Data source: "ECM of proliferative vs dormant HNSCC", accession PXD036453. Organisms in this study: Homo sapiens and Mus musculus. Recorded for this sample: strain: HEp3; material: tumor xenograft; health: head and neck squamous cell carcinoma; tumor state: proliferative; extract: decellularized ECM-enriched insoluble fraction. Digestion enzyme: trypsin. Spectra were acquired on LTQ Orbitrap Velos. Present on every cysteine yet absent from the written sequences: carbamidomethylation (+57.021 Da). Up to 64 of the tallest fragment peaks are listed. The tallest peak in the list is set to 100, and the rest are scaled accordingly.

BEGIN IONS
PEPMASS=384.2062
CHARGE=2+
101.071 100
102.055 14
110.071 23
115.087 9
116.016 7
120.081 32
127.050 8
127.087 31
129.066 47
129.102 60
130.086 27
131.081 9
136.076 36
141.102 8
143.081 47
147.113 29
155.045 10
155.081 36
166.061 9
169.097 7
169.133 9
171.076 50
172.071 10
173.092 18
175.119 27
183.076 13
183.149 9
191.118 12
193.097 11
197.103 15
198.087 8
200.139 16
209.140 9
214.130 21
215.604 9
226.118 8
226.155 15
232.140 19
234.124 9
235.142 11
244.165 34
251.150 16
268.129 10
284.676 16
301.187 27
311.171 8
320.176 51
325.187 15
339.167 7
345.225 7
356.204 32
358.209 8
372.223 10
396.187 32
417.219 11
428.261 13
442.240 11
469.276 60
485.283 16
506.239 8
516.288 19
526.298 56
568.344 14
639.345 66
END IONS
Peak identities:
- 147.113: y1 +K
- 244.165: y2 +P
- 301.187: y3 +G
- 372.223: y4 +A
- 469.276: y5 +P
- 235.142: y5^2
- 526.298: y6 +G
- 639.345: y7 +P(ox)
- 320.176: y7^2
- 129.066: b2 +GA
- 396.187: b5 +P(ox)GP
- 129.102: y1-18
- 130.086: y1-17
- 226.155: y2-18
- 506.239: b7-18
- 101.071: a2
- 226.118: internal-GPA
- 268.129: internal-P(ox)GP
- 339.167: internal-AP(ox)GP
Sequence: GAP(ox)GPAGPK - moderate, 75% or something unlisted - very low, 25%